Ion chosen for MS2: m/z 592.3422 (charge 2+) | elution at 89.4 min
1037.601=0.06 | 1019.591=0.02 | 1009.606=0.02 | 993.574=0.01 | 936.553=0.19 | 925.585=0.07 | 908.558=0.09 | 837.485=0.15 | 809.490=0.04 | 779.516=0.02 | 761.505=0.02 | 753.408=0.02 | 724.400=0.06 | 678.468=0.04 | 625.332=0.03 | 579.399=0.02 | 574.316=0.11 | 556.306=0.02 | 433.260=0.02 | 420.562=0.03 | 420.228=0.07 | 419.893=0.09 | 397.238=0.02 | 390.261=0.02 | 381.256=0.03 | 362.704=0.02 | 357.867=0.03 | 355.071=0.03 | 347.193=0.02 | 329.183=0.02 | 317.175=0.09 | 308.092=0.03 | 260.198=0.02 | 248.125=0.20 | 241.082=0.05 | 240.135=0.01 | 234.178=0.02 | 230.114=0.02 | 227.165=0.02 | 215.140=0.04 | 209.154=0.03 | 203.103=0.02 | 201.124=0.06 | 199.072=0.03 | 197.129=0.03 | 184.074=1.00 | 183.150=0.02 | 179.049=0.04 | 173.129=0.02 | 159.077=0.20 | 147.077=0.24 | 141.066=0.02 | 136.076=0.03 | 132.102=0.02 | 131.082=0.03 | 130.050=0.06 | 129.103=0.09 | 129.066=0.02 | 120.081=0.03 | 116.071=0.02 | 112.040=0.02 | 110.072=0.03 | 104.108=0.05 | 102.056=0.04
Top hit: [Acetyl]-SEPIRVLVTGA
Chance of being right: 90%
Calculated mass: 1182.6608 Da | Mass error: +7.6 ppm | Bond coverage: 7 of 10 | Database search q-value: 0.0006 | Observed mass: 1182.670 Da | Residues the ladder does not order: P3-R5, G10-A11
Assigned peaks: 102.056: a1; 129.066: y2-H2O; 130.050: b1; 147.077: y2; 230.114: y3-H2O; 241.082: b2-H2O; 248.125: y3; 329.183: y4-H2O; 347.193: y4; 362.704: b6^2+; 579.399: int PIRVL; 625.332: b5; 678.468: int PIRVLV; 724.400: b6; 809.490: a7; 837.485: b7; 908.558: y9-NH3; 925.585: y9; 936.553: b8; 1009.606: a9; 1019.591: b9-H2O; 1037.601: b9

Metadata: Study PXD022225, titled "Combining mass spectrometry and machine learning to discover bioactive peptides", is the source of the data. organism=Mus musculus. These are peptides measured without any protease digest. Fragmentation | HCD.